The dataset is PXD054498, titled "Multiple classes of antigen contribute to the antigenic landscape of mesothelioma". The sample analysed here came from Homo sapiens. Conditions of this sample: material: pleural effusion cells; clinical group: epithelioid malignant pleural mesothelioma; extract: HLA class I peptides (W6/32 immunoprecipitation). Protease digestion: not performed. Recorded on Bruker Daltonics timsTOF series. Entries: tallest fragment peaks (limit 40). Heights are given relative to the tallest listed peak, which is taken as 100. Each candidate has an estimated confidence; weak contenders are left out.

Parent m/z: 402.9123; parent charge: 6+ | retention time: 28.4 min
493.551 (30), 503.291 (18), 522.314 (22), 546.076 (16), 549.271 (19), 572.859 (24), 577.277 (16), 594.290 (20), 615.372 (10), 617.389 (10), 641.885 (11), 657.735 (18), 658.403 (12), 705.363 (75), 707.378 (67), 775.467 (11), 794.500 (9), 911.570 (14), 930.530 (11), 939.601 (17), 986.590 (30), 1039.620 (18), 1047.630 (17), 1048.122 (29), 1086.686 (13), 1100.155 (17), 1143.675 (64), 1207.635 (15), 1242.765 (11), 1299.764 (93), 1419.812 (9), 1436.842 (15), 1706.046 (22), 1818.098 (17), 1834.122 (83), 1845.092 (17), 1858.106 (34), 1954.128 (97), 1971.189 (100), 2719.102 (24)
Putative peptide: TINIHKRIHGVGFKKRAPRAL (99%)
Explained intensity: 50% | Backbone bonds with an ion: 10 of 20 | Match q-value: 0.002 | Source protein: Large ribosomal subunit protein eL31 (RPL31, P62899) | Residues: 26-46 | Taxon: Homo sapiens | Residues whose order the peaks leave open: T1-I4, K14-L21
Fragment ions: 641.89 y12-NH3++; 657.74 y17+++; 775.47 y14++; 794.50 y7-NH3+; 939.60 y8+; 1086.69 y9+; 1143.68 y10+; 1242.77 y11+; 1299.76 y12+; 1419.81 y13-NH3+; 1436.84 y13+; 1706.05 y15+; 1834.12 y16+; 1954.13 y17-NH3+; 1971.19 y17+